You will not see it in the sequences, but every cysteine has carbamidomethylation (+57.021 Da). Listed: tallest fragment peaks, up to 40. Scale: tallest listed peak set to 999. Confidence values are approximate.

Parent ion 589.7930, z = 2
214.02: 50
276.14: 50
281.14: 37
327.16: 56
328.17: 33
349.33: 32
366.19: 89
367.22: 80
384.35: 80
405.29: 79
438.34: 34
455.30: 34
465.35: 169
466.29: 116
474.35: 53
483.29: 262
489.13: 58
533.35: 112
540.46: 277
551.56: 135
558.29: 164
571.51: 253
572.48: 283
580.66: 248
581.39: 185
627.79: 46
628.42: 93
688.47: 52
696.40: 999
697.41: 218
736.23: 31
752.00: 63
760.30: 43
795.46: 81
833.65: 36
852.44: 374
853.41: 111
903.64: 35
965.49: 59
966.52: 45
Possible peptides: {"(+42.01)-GNLGVYQETR": "75%"}
Neutral mass: 1177.571 Da
Annotated peaks: {"b2": 214.02, "y2": 276.14, "b3": 327.16, "b4-H2O": 366.19, "b4": 384.35, "y3": 405.29, "a5": 455.30, "b5-H2O": 465.35, "y8-H2O^2+": 474.35, "b5": 483.29, "y4": 533.35, "y9^2+": 540.46, "parent-H2O^2+": 580.66, "b6-H2O": 628.42, "y5": 696.40, "y5 M+1": 697.41, "y6": 795.46, "y7": 852.44, "y7 M+1": 853.41, "y8": 965.49, "y8 M+1": 966.52}

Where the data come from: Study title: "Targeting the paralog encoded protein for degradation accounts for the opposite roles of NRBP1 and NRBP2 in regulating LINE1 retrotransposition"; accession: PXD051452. Sampled organism(s): Homo sapiens. The sample: strain: MCF-7; material: cells; extract: immunoprecipitate, in-gel trypsin digest. The proteins were cleaved with trypsin. The fragment scans are low resolution (about ±0.5 m/z).